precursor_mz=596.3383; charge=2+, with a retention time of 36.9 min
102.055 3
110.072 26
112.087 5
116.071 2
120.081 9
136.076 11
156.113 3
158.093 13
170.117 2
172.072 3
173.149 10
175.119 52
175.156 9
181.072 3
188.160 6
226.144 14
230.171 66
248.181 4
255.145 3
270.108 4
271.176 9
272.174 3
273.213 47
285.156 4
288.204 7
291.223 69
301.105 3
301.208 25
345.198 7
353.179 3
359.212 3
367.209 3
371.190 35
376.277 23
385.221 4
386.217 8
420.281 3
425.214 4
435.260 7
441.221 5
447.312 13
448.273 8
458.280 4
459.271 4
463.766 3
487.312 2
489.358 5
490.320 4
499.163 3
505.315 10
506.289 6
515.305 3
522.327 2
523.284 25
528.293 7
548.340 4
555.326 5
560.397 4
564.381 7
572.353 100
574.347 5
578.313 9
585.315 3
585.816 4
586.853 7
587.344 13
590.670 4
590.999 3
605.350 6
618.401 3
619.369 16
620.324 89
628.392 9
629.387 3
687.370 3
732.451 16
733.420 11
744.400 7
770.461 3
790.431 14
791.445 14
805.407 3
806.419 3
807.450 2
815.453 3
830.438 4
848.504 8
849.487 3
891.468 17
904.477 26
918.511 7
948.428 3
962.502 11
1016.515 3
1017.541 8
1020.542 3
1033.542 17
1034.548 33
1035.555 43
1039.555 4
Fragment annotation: immonium R-NH3 = 112.087; immonium F = 120.081; y1-NH3 = 158.093; int(GN) = 172.072; y1 = 175.119; cleaved tag = 230.171; y2-NH3 = 271.176; a1 = 273.213; int(LGN) = 285.156; y2 = 288.204; b1 = 301.208; y3-NH3 = 385.221; a2 = 420.281; b2 = 448.273; y4 = 459.271; y5-NH3 = 555.326; y5 = 572.353; b4 = 620.324; y6 = 687.370; b5 = 733.420; y7 = 744.400; b6 = 790.431; y8 = 891.468; b7 = 904.477
Candidates, best first: {"[+229.1629]-AFGDLGNLR": "99%"}
Mods: a TMT 6/10/11-plex tag on the N-terminus | Bond coverage: 8 of 8 | Precursor neutral mass: 1190.662 Da | Order taken from the database: none

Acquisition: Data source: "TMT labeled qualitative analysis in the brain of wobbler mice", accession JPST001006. Sample source (organism): Mus musculus. Experimental condition: material: brain; tmt mix: wobbler and wild type; fraction: 12. Peptides were generated by digestion with trypsin. For these measurements the instrument was Q Exactive.